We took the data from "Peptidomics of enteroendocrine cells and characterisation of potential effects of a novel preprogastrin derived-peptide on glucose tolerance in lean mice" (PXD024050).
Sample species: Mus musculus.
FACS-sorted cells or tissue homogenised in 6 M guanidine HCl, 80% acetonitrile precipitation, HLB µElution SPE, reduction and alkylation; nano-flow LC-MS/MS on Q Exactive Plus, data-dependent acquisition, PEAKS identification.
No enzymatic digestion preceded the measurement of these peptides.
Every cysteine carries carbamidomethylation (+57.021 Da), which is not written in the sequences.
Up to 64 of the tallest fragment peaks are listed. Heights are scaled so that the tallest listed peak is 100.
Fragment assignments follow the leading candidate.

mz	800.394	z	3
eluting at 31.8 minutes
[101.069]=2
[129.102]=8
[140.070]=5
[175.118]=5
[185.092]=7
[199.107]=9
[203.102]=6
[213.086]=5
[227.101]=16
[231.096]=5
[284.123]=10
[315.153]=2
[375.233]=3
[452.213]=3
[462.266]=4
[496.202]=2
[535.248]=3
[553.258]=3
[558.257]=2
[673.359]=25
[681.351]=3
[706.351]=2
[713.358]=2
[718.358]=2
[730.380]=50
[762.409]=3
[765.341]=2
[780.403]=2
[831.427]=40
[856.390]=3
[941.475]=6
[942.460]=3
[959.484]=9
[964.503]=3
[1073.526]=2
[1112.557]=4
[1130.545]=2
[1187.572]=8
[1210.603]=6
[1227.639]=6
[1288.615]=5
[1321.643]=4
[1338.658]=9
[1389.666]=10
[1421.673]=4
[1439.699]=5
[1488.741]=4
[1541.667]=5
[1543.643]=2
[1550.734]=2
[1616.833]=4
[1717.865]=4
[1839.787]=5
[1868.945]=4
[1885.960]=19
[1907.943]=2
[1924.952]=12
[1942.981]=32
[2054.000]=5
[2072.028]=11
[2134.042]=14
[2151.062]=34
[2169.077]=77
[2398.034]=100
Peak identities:
- y22, 2169.077
- y7, 730.380
- y8, 831.427
- y22-H2O, 2151.062
- y20, 1942.981
- y6, 673.359
- y19, 1885.960
- int PE, 227.101
- y21, 2072.028
- y14, 1389.666
- int PEG, 284.123
- int TP, 199.107
- y9, 959.484
- y12, 1187.572
- a2, 203.102
- y9-H2O, 941.475
- y1, 175.118
- b2-H2O, 213.086
- y21-H2O, 2054.000
- b2, 231.096
- y13, 1288.615
- y19-NH3, 1868.945
- y4, 462.266
- y17, 1717.865
- y15, 1488.741
- y16, 1616.833
- int PEGPA, 452.213
- int PEGPAT, 553.258
- y9-NH3, 942.460
- y3, 375.233
- y11, 1130.545
- y7-NH3, 713.358
- imm Q, 101.069
- y10, 1073.526
- b5-H2O, 496.202
- b16-H2O, 1550.734
- b8-H2O, 765.341
Suggested sequence: ETPEGPATKVTTGGNQTGPNSSIR (firm, 99%)
Mods: none
Formula: C98H163N31O39
Order not shown by the fragments: E1-T2, P6-A7, P19-N20, S22-I23